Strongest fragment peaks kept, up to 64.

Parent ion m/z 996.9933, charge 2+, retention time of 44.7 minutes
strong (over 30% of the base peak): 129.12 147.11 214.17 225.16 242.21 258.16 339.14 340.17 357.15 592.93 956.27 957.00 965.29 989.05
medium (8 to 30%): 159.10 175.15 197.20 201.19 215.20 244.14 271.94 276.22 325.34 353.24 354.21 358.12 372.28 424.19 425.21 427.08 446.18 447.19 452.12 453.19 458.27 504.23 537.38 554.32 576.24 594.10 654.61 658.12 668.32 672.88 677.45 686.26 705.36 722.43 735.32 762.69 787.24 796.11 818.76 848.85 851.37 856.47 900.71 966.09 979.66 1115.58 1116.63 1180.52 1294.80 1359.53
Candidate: QLDITDKSQIEEM(+15.99)GIEK (0.99)
Chemical formula: C83H141N21O33S
Precursor error: -0.0 ppm
Bond coverage: 9 of 16
Precursor neutral mass: 1991.972 Da
Explained peaks: 129.12 y1-H2O; 147.11 y1; 214.17 a2; 225.16 b2-NH3; 242.21 b2; 258.16 y2-H2O; 276.22 y2; 339.14 b3-H2O; 357.15 b3; 358.12 b3 isotope; 372.28 y3-NH3; 446.18 y4; 453.19 b4-NH3; 554.32 b5-NH3; 576.24 y5-NH3; 654.61 y11++; 668.32 b6-H2O; 686.26 b6; 705.36 y6-NH3; 722.43 y6; 762.69 y13++; 851.37 y7

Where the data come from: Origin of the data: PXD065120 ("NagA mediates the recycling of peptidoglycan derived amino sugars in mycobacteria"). Sample from Mycolicibacterium smegmatis. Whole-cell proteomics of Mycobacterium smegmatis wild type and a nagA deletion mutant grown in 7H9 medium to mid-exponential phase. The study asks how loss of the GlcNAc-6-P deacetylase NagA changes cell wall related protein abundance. The sample: material: whole cells; medium: Middlebrook 7H9; time: mid-exponential phase (OD600 0.8); genotype: wild type. The peptides come from proteins digested with trypsin. Source instrument: Orbitrap Fusion. Fragment m/z values are accurate only to about 0.5.